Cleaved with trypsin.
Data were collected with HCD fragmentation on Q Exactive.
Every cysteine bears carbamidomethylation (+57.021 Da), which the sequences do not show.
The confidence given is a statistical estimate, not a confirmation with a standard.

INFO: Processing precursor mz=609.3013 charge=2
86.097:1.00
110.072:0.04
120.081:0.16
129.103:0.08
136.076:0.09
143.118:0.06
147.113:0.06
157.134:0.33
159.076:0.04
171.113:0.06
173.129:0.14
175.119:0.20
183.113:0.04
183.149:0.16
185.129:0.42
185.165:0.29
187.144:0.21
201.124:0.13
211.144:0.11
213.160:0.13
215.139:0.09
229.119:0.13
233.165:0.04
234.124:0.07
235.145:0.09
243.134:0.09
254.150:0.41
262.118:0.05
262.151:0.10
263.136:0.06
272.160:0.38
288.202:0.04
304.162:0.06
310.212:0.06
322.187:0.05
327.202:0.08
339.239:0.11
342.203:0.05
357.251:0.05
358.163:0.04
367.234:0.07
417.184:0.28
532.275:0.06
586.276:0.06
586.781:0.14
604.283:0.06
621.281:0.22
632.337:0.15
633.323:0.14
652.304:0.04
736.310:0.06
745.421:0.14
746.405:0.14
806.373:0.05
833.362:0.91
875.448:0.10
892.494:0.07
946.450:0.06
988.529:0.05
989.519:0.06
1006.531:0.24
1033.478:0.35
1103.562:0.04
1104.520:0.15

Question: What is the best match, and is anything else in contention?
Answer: IASLPDMWER
Reliability: 0.99

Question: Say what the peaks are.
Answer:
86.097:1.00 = imm(L/I)
110.072:0.04 = ?
120.081:0.16 = ?
129.103:0.08 = ?
136.076:0.09 = ?
143.118:0.06 = ?
147.113:0.06 = ?
157.134:0.33 = a2
159.076:0.04 = AS internal
171.113:0.06 = ?
173.129:0.14 = SL-CO internal
175.119:0.20 = y1
183.113:0.04 = SL-H2O internal
183.149:0.16 = LP-CO internal
185.129:0.42 = b2
185.165:0.29 = ?
187.144:0.21 = ?
201.124:0.13 = SL internal
211.144:0.11 = LP internal
213.160:0.13 = ?
215.139:0.09 = ?
229.119:0.13 = ?
233.165:0.04 = ?
234.124:0.07 = ?
235.145:0.09 = ?
243.134:0.09 = ?
254.150:0.41 = b3-H2O
262.118:0.05 = ?
262.151:0.10 = ?
263.136:0.06 = ?
272.160:0.38 = b3
288.202:0.04 = ?
304.162:0.06 = y2
310.212:0.06 = ?
322.187:0.05 = ?
327.202:0.08 = ?
339.239:0.11 = ?
342.203:0.05 = ?
357.251:0.05 = ?
358.163:0.04 = ?
367.234:0.07 = b4-H2O
417.184:0.28 = y6²⁺
532.275:0.06 = ?
586.276:0.06 = ?
586.781:0.14 = ?
604.283:0.06 = ?
621.281:0.22 = y4
632.337:0.15 = ?
633.323:0.14 = ?
652.304:0.04 = ?
736.310:0.06 = y5
745.421:0.14 = ?
746.405:0.14 = ?
806.373:0.05 = ?
833.362:0.91 = y6
875.448:0.10 = ?
892.494:0.07 = ?
946.450:0.06 = y7
988.529:0.05 = ?
989.519:0.06 = ?
1006.531:0.24 = ?
1033.478:0.35 = y8
1103.562:0.04 = ?
1104.520:0.15 = y9
Probable co-eluting peptide: LDLELTVEER [z=2] - 229.119 [b2] | 342.203 [b3] | 532.275 [y4] | 633.323 [y5] | 746.405 [y6] | 875.448 [y7] | 988.529 [y8] | 1103.562 [y9]